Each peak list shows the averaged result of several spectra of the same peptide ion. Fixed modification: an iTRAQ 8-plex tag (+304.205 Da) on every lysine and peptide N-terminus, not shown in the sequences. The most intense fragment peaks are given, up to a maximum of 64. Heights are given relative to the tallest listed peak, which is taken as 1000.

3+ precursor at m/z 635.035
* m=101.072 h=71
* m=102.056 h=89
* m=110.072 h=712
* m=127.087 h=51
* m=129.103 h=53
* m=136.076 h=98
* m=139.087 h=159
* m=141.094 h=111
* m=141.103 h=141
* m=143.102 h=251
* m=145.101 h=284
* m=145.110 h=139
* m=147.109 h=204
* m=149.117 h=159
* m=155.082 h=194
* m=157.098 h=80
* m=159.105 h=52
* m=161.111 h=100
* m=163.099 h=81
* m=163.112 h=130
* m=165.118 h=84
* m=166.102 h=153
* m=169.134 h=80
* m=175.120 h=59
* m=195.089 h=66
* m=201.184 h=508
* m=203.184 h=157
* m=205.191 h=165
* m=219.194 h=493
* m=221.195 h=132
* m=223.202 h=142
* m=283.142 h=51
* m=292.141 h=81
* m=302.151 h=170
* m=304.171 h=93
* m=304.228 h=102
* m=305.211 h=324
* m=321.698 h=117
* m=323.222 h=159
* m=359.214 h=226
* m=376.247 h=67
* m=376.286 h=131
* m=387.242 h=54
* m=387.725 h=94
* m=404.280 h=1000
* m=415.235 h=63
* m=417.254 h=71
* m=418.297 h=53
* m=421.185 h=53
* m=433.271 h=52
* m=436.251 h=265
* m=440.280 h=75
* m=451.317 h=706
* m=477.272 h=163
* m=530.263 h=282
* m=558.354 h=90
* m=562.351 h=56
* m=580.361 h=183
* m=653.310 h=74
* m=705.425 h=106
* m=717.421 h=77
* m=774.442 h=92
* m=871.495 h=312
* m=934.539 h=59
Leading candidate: VPGFIDVPGHEK
Est. probability: 0.99
Mods: only the fixed ones
Chemical formula: C74[13C]14H139N21[15N]2O23
Share of listed intensity explained: 49%
Backbone bonds with an ion: 8 of 11
Protein match: Selenocysteine-specific elongation factor (selB, P14081)
Organism: Escherichia coli
Residues whose order the peaks leave open: P2-G3, I5-V7
Matched peaks:
immonium E	102.056
immonium H	110.072
int PGH	292.141
int PGF	302.151
cleaved tag	305.211
y3++	359.214
a1	376.286
y4++	387.725
b1	404.280
int PGFI	415.235
int PGHE	421.185
y5++	436.251
y1	451.317
y6-NH3++	477.272
int PGFID	530.263
b3	558.354
y2-H2O	562.351
y2	580.361
b4	705.425
y3	717.421
y4	774.442
y5	871.495

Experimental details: The sample material stems from Escherichia coli. Dissociation method: HCD.